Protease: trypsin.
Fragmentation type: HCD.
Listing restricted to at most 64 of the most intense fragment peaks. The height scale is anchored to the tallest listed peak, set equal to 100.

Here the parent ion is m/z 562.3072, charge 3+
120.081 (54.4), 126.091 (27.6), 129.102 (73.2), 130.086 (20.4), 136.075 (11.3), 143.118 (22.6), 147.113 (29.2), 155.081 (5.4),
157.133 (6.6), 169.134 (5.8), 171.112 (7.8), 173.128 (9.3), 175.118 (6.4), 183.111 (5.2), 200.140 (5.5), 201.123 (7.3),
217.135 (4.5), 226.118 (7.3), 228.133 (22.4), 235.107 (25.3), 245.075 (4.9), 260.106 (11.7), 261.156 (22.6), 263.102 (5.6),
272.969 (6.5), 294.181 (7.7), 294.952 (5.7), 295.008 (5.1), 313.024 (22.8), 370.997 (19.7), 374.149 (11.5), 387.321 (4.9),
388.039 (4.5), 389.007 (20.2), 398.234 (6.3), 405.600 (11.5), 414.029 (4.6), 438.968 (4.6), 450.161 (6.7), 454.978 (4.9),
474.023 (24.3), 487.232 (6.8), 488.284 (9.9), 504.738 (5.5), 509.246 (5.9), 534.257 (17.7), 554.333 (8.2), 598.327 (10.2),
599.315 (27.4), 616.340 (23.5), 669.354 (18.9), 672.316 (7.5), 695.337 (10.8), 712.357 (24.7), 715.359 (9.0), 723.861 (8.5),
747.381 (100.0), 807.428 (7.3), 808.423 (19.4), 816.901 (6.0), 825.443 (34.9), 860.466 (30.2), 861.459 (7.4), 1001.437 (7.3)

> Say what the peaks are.
- y1, 147.113
- y2, 261.156
- y4, 488.284
- y5, 616.340
- y6, 747.381
- y7, 860.466
- b4, 398.234
- b6, 598.327
- b7, 712.357
- b8, 825.443
- b11^2, 599.315
- y1-H2O, 129.102
- y1-NH3, 130.086
- b7-NH3, 695.337
- b8-H2O, 807.428
- b8-NH3, 808.423
- int(MQN), 374.149
- int(LMQN), 487.232

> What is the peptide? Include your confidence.
(ac)-GLGKEANLLMQNLNK (0.99)